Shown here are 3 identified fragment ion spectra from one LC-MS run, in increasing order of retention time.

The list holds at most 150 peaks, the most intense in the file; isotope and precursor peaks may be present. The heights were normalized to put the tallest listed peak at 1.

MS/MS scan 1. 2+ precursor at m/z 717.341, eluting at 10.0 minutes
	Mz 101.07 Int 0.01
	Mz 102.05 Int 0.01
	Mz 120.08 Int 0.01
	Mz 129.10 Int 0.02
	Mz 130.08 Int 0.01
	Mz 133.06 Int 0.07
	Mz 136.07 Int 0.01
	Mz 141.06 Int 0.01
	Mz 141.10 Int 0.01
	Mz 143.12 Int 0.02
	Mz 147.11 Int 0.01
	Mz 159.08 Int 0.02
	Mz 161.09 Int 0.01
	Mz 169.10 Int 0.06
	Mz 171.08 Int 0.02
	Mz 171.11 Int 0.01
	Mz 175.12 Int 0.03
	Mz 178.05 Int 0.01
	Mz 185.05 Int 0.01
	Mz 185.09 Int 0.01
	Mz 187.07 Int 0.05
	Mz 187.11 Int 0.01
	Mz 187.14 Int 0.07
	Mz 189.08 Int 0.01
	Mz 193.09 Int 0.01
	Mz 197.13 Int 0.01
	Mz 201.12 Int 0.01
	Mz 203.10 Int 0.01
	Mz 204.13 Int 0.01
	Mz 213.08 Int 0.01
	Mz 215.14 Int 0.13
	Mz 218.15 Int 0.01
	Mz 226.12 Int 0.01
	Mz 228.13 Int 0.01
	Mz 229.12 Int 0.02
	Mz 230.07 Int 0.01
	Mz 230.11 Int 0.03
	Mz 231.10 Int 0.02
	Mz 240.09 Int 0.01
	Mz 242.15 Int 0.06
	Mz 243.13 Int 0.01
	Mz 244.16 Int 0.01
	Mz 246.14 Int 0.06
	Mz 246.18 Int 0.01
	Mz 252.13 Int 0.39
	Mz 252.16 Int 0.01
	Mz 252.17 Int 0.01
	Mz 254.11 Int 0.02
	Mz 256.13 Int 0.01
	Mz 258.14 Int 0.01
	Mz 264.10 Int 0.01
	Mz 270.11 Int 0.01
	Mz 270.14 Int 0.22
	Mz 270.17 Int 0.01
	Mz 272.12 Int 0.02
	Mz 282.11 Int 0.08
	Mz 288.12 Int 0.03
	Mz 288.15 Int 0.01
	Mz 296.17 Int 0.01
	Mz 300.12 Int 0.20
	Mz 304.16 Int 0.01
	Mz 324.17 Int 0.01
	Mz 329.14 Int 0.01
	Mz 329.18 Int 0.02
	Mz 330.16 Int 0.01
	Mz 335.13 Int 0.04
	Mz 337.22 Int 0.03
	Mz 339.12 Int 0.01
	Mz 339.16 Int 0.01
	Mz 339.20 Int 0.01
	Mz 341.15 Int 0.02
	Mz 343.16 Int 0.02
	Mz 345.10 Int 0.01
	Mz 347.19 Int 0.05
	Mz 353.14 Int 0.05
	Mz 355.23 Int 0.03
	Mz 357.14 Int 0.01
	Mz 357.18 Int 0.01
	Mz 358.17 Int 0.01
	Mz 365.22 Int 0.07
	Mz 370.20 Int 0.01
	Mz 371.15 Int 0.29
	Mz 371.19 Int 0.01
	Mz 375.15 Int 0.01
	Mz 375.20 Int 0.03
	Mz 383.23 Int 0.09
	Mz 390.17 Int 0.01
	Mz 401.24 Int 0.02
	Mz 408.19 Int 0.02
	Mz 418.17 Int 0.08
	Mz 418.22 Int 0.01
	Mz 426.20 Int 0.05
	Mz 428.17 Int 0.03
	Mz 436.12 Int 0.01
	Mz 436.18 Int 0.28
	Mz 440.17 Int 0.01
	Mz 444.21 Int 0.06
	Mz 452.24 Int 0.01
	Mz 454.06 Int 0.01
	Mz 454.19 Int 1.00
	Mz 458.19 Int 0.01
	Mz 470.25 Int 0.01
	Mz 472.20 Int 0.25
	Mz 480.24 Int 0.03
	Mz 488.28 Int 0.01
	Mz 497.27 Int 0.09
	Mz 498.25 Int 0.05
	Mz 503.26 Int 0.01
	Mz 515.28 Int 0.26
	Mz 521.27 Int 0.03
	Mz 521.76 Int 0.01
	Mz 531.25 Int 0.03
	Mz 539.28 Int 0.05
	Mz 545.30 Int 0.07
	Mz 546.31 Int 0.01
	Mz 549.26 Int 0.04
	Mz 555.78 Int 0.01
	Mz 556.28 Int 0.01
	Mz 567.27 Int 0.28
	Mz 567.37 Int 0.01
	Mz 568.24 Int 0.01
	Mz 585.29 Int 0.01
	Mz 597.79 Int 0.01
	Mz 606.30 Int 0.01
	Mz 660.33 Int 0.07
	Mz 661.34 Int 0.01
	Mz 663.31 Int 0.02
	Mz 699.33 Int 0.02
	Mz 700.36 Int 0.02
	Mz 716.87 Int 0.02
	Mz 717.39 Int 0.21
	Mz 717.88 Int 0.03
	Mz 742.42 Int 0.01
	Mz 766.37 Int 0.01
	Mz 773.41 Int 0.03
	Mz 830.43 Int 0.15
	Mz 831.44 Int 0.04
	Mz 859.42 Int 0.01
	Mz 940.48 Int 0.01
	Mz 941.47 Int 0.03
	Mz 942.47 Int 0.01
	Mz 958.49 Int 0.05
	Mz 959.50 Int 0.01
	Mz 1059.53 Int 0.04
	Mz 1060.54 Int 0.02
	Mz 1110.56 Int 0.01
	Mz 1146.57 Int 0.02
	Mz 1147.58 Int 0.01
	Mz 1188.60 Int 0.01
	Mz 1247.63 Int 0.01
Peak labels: 175.12 y1 +R, 304.16 y2 +E, 375.20 y3 +A, 488.28 y4 +L, 545.30 y5 +G, 660.33 y6 +D, 773.41 y7 +L, 830.43 y8 +G, 958.49 y9 +Q, 1059.53 y10 +T, 1146.57 y11 +S, 187.07 b2 +GE, 288.12 b3 +T, 375.15 b4 +S, 358.17 y3-NH3, 940.48 y9-H2O, 941.47 y9-NH3, 521.27 y10-H2O^2+, 270.11 b3-H2O, 357.14 b4-H2O, 458.19 b5-H2O, 159.08 a2, 101.07 imm. Q, 102.05 imm. E, 521.76 y10-H2O^2+ iso1, 546.31 y5 iso1, 661.34 y6 iso1, 831.44 y8 iso1, 942.47 y9-NH3 iso1, 959.50 y9 iso1, 1060.54 y10 iso1, 1147.58 y11 iso1
Shortlist:
1. GETSTQGLDGLAER, 0.90
Calculated mass: 1432.6794 Da; Cleavages seen: 12 of 13; Residues whose order the peaks leave open: G1-E2

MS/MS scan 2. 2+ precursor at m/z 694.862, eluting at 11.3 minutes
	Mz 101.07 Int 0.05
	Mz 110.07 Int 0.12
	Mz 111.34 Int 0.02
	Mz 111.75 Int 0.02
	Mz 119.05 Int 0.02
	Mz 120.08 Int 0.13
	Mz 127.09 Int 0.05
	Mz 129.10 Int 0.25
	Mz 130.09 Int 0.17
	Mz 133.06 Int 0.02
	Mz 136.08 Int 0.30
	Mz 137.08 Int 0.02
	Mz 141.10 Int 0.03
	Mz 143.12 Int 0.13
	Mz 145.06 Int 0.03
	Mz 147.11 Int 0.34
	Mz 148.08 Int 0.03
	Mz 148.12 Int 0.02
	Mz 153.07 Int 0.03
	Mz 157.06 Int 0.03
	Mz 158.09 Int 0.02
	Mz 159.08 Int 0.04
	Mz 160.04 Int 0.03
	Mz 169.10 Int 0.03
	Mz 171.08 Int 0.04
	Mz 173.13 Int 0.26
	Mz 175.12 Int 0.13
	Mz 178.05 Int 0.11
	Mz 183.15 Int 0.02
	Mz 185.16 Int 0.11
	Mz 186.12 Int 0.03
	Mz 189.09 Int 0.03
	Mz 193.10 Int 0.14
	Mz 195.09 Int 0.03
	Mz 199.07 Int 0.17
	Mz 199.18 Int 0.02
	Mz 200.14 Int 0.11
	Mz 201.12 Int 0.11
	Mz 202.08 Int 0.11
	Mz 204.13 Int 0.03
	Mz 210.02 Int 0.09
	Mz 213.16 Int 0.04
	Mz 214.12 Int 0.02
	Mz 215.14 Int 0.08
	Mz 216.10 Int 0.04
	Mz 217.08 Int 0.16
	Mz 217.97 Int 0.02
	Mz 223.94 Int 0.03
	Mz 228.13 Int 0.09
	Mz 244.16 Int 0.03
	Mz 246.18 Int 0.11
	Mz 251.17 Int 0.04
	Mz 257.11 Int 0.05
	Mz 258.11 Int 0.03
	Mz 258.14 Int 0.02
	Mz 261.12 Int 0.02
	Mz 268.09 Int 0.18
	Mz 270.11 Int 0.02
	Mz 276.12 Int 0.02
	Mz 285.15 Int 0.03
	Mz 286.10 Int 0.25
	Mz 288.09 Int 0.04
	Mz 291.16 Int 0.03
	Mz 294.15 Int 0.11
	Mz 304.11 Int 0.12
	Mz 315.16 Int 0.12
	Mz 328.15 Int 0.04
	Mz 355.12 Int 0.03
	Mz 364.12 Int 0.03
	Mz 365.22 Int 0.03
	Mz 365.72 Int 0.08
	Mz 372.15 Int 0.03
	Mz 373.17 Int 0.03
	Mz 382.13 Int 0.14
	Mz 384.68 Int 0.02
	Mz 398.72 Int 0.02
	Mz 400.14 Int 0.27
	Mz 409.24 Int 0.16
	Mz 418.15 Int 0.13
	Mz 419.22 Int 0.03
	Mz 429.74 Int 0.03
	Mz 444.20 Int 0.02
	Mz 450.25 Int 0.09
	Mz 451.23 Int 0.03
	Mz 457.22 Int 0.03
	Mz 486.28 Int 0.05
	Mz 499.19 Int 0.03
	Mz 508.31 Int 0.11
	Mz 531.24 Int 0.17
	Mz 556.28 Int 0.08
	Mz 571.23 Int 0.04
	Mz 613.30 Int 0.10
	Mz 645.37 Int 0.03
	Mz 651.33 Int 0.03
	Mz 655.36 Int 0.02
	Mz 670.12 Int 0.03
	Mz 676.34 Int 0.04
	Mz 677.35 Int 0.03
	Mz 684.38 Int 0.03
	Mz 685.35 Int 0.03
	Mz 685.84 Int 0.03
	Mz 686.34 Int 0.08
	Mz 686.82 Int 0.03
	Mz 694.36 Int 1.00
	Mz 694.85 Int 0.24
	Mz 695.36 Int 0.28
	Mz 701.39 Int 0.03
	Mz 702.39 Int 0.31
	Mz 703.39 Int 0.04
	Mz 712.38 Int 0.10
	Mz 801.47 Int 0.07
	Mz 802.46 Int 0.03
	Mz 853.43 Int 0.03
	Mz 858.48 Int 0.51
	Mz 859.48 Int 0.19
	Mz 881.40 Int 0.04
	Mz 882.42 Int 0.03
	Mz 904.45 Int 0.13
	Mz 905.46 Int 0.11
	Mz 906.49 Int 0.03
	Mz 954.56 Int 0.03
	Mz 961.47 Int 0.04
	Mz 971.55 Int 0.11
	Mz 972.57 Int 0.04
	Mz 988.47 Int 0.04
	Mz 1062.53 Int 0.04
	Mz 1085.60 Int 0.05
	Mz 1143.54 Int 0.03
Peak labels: 147.11 y1 +K, 246.18 y2 +V, 409.24 y3 +Y, 508.31 y4 +V, 645.37 y5 +H, 702.39 y6 +G, 801.47 y7 +V, 858.48 y8 +G, 429.74 y8^2+, 971.55 y9 +L, 486.28 y9^2+, 1085.60 y10 +N, 217.08 b2 +[Formyl]-ST, 304.11 b3 +S, 418.15 b4 +N, 531.24 b5 +L, 881.40 b9, 1143.54 b11 +VY, 129.10 y1-H2O, 130.09 y1-NH3, 199.07 b2-H2O, 286.10 b3-H2O, 400.14 b4-H2O, 571.23 b6-NH3, 613.30 b12-NH3^2+, 189.09 a2, 276.12 a3, 686.34 p-NH3^2+, 195.09 GH internal, 200.14 NL-CO internal, 202.08 SN internal, 214.12 GVG internal, 228.13 NL internal, 285.15 NLG internal, 294.15 VGH internal, 315.16 SNL internal, 457.22 GHVY internal, 110.07 imm. H, 136.08 imm. Y, 137.08 imm. Y iso1, 148.12 y1 iso1, 859.48 y8 iso1
Shortlist:
1. [Formyl]-STSNLGVGHVYVK, 0.85
Calculated mass: 1387.7096 Da; Cleavages seen: 11 of 12; Residues whose order the peaks leave open: S1-T2

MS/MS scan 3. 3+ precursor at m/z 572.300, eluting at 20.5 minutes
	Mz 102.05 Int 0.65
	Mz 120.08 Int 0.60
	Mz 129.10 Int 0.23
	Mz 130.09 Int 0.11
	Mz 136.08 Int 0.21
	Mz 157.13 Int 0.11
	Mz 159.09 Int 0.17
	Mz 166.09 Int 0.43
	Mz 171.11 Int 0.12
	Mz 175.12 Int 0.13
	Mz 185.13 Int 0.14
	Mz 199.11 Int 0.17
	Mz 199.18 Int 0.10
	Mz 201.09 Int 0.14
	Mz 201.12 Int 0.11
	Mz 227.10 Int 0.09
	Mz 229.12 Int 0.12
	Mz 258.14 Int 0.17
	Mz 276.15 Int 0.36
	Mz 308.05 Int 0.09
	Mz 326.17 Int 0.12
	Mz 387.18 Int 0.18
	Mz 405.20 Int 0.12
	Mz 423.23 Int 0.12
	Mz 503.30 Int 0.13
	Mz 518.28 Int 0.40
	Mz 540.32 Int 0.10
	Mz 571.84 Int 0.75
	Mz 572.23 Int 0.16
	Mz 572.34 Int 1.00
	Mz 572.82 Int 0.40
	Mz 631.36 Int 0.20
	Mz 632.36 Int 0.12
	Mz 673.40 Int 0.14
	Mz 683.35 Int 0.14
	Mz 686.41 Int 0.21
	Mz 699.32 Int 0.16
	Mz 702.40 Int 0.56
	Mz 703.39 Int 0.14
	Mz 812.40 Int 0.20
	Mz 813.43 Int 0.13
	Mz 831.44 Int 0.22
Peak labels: 276.15 y2 +EK, 405.20 y3 +E, 518.28 y4 +L, 631.36 y5 +I, 702.40 y6 +A, 831.44 y7 +E, 683.35 b6, 812.40 b7 +E, 129.10 y1-H2O, 130.09 y1-NH3, 258.14 y2-H2O, 387.18 y3-H2O, 813.43 y7-H2O, 423.23 b4-H2O, 699.32 PETIEE internal, 102.05 imm. E
Shortlist:
1. LPETIEEAEAILEEK with an M+1 precursor, 0.99
Calculated mass: 1712.8720 Da; Cleavages seen: 8 of 14; Residues whose order the peaks leave open: L1-E6, E14-K15

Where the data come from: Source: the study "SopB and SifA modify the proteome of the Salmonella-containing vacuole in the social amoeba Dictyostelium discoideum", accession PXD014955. Organisms in this study: Dictyostelium discoideum and Salmonella enterica subsp. enterica serovar Typhimurium str. 14028S. Vacuole-enriched fractions run on NuPAGE 4-12% gel, each lane cut into 10 slices, reduced, alkylated, in-gel trypsin digestion, C18 desalting; nano-LC (EASY-nLC 1000, 15 cm C18, 30 min gradient) on Q Exactive Plus, DDA top-10 HCD. Sample conditions: fraction: gel slice 6. enzyme=trypsin. Fragmentation was done with HCD.